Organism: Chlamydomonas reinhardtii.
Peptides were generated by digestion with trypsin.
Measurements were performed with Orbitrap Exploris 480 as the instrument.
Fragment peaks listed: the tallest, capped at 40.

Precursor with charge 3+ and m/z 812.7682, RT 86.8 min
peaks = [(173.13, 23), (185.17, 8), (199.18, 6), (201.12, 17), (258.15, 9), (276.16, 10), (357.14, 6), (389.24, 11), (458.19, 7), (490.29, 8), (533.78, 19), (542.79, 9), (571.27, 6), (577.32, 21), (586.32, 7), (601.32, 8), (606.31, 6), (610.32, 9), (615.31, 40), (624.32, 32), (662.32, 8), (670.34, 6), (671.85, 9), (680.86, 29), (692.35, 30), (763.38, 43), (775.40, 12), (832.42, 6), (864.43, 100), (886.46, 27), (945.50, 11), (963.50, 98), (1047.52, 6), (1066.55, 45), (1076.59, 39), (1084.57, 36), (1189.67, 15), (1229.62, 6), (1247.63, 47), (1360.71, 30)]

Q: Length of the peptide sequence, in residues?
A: A total of 23 residues.

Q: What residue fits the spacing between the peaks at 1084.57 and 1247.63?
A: The gap amounts to 163.06; the matching residue is tyrosine (Y) at residue mass 163.06.

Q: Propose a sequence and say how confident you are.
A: SLSQGLKGDPTYLIVTADSTIEK
Chance of being right: 0.99

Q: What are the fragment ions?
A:
- y2, 276.16
- y3, 389.24
- y4, 490.29
- y5, 577.32
- y6, 692.35
- y7, 763.38
- y8, 864.43
- y9, 963.50
- y10, 1076.59
- y11, 1189.67
- b2, 201.12
- b6, 586.32
- b9, 886.46
- b11, 1084.57
- b11^2+, 542.79
- b12, 1247.63
- b12^2+, 624.32
- b13, 1360.71
- b13^2+, 680.86
- y2-H2O, 258.15
- y9-H2O, 945.50
- b11-H2O, 1066.55
- b11-H2O^2+, 533.78
- b12-H2O, 1229.62
- b12-H2O^2+, 615.31
- b13-H2O^2+, 671.85
- a2, 173.13

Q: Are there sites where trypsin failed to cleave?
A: 1, on the C-terminal side of K7.